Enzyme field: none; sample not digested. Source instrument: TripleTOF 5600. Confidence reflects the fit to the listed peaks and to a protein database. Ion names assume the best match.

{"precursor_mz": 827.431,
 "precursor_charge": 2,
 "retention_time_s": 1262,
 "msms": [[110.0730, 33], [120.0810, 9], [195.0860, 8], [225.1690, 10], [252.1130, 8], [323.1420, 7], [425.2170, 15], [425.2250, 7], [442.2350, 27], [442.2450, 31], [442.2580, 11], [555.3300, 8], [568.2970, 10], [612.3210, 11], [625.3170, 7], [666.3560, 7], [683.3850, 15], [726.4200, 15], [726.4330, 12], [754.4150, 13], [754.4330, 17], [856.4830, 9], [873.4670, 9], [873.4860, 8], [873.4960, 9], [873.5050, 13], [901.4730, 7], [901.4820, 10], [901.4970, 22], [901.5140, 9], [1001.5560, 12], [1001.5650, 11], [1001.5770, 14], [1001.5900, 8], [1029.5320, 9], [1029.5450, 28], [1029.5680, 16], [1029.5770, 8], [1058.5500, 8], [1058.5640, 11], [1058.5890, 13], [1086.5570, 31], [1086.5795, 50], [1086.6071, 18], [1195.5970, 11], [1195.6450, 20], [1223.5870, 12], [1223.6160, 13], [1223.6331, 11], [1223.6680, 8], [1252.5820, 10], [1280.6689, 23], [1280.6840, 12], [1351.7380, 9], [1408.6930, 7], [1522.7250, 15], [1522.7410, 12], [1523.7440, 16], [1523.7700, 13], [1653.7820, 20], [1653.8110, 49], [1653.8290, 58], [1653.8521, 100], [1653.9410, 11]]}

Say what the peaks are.
568.2970 = y6; 625.3170 = y7 +G; 442.2450 = b4; 555.3300 = b5 +L; 683.3850 = b6 +Q; 754.4150 = b7 +A; 901.4820 = b8 +F; 1029.5450 = b9 +Q; 1086.5795 = b10 +G; 1223.6331 = b11 +H; 612.3210 = b11 2+; 1280.6689 = b12 +G; 1351.7380 = b13 +A; 1408.6930 = b14 +G; 1522.7410 = b15 +N; 1195.5970 = y12-NH3; 425.2170 = b4-NH3; 666.3560 = b6-NH3; 726.4330 = a7; 873.4960 = a8; 1001.5560 = a9; 1058.5890 = a10; 1195.6450 = a11; 1653.8521 = p; 252.1130 = int. GHG; 110.0730 = Imm-H; 120.0810 = Imm-F; 1523.7440 = b15 13C

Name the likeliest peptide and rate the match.
RIGDLQAFQGHGAGNL (high, 99%)

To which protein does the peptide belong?
Amino acid transporter heavy chain SLC3A2 (SLC3A2, P08195), residues 226 to 241.

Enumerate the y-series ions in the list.
y6 and y7.

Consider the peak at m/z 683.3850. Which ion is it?
m/z 683.3850 is due to b6, that is, the first 6 residues (RIGDLQ), charge 1+.